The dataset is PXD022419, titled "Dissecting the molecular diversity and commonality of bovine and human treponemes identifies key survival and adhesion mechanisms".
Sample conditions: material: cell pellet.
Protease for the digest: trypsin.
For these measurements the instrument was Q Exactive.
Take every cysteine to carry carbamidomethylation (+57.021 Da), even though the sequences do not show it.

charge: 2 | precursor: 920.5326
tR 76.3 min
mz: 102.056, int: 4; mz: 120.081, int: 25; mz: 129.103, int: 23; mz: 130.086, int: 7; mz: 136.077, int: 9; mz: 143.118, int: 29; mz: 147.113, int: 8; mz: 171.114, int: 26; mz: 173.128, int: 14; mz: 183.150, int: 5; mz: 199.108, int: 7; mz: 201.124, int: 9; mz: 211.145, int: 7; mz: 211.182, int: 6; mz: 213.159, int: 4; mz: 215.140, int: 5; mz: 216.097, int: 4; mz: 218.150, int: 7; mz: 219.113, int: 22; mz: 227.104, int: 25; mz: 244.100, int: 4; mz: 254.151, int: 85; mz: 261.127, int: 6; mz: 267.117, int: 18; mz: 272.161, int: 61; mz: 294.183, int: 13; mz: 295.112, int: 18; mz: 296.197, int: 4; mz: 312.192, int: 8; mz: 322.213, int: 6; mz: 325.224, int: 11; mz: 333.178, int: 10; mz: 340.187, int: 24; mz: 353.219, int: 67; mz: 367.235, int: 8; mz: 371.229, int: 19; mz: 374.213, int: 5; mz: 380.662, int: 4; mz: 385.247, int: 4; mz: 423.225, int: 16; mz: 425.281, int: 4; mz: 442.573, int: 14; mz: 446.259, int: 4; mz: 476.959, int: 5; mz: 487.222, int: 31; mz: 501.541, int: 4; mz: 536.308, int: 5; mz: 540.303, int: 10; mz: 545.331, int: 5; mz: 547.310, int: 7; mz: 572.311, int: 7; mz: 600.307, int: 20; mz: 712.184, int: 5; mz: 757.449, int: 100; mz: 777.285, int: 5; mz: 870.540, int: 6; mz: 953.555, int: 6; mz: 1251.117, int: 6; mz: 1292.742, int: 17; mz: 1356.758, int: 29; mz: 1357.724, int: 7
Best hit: GITVLPEIM[Oxidation]IPLTIDAK (near certain, 99%)
PTMs: oxidation on M9 | Theoretical neutral mass: 1839.0427 Da | Bonds covered: 11 of 16 | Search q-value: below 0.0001 | Protein match: Pyruvate, phosphate dikinase (ppdK, A0A0B7GVS2) | Precursor neutral mass: 1839.051 Da
Ions assigned:
ion	m/z
y7	757.45
b3-H2O	254.15
b4-H2O	353.22
b3	272.16
internal-PEIM[Oxidation]	487.22
y12	1356.76
a2	143.12
b2	171.11
internal-PE	227.10
internal-LPE	340.19
y1-H2O	129.10
internal-PEIM[Oxidation]I	600.31
b4	371.23
y12-CH4SO	1292.74
internal-PLT-H2O	294.18
y3	333.18
internal-PLTID	540.30
y2-NH3	201.12
y1	147.11
internal-PLT	312.19
y5	547.31
y1-NH3	130.09
internal-PE-CO	199.11
internal-LP	211.15
y2	218.15
y8	870.54
internal-IM[Oxidation]	261.13
internal-IT	215.14
internal-LP-CO	183.15
internal-IM[Oxidation]I	374.21
y4	446.26
internal-VL	213.16
immonium E	102.06